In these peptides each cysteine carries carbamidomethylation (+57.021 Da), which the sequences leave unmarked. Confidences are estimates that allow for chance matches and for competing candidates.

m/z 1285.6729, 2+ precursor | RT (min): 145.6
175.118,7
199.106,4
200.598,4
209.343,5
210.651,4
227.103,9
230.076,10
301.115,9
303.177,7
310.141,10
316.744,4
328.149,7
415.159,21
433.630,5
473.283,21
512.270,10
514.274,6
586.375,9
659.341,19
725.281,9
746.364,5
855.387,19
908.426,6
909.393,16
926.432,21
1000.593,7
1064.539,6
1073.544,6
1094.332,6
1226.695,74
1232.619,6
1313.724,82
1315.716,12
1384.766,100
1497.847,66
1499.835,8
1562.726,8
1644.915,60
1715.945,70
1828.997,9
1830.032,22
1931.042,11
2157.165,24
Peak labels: 175.12 y(1), 303.18 y(3), 473.28 y(5), 586.38 y(6), 1000.59 y(10), 1226.70 y(12), 1313.72 y(13), 1384.77 y(14), 1497.85 y(15), 1644.92 y(16), 1715.95 y(17), 230.08 b(2), 301.12 b(3), 415.16 b(4), 855.39 b(8), 926.43 b(9), 725.28 b(7)-NH3, 908.43 b(9)-H2O, 909.39 b(9)-NH3, 199.11 PE-CO internal, 227.10 PE internal, 310.14 PET-H2O internal, 328.15 PET internal, 512.27 PETLA internal, 659.34 PETLAF internal
Suggested sequence: NDANPETLAFIASPEIVMALGLAGR
Posterior probability: 99%
Other candidates: none
Modified residues: none
Monoisotopic mass: 2569.3210 Da
Matched intensity: 82%
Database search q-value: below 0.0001
Precursor neutral mass: 2569.331 Da
Order not shown by the fragments: N1-D2, P5-L8, P14-E15, I16-A19, G21-L22, A23-G24

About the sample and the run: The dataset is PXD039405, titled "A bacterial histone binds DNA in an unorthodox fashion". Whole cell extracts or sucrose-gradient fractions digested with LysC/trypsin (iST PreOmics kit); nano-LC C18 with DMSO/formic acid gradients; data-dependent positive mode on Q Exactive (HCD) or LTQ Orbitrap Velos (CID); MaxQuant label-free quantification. Digestion protease: trypsin. Spectra were acquired by HCD fragmentation.